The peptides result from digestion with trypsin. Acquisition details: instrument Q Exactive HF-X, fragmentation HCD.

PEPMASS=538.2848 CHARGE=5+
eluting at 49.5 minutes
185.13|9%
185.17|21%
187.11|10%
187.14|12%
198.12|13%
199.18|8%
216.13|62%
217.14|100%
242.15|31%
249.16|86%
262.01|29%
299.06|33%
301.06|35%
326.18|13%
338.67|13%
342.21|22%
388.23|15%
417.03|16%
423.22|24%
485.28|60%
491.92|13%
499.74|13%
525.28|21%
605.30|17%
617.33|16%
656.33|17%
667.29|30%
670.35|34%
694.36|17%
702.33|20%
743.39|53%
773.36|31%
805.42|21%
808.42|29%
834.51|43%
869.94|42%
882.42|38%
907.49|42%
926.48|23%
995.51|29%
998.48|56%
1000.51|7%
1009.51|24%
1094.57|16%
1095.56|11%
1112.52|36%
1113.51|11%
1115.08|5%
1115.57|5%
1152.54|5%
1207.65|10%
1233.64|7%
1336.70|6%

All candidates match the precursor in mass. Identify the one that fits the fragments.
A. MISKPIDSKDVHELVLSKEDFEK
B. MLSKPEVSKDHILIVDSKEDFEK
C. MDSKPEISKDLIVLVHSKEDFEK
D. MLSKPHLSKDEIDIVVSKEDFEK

Answer: A (MISKPIDSKDVHELVLSKEDFEK). b and y ion matches: 11 for A, 6 for B, 3 for C and 5 for D.

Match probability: 99%
Peak labels: 217.14 = a2 | 423.22 = y3 | 491.92 = y12^3 | 667.29 = y5 | 743.39 = y19^3 | 882.42 = y7 | 995.51 = y8 | 1000.51 = y17-18^2 | 1009.51 = y17^2 | 1094.57 = y9 | 1115.57 = b10 | 1207.65 = y10 | 1336.70 = y11
Probable co-eluting peptide: YIVKNPQAFMNYK/3 at m/z 539.28, with 702.33 = y5 | 773.36 = y6 | 998.48 = y8 | 1112.52 = y9